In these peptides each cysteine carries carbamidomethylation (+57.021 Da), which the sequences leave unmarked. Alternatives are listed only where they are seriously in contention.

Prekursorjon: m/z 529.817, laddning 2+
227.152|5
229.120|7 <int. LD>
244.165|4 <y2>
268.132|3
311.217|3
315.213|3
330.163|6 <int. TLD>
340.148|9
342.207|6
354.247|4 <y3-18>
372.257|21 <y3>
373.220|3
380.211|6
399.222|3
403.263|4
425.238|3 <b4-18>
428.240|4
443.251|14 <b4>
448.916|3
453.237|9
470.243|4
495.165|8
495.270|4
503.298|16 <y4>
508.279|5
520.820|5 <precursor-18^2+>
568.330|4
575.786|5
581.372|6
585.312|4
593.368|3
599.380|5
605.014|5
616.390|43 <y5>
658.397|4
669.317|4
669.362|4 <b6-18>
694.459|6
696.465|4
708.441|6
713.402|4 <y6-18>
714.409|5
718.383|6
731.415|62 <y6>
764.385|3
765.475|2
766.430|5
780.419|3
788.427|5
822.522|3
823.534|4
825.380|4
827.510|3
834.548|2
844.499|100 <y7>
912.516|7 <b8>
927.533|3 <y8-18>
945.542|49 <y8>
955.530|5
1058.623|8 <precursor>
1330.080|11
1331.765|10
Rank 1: LTLDLMKPK - very strong, 99%
Chemical formula: C48H87N11O13S
Bonds covered: 8 of 8
Protein match: Ankyrin repeat domain-containing protein 13A (ANKRD13A, Q8IZ07)
Organism: Homo sapiens
Neutral mass: 1057.619 Da
Stretches of unproven order: none

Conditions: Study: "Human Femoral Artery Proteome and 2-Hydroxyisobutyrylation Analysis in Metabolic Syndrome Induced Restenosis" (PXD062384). Sample: Homo sapiens. Cleavage enzyme: trypsin. Spectrometer: timsTOF Pro. Fragment m/z values are singly charged equivalents where a charge could be assigned, and as recorded otherwise.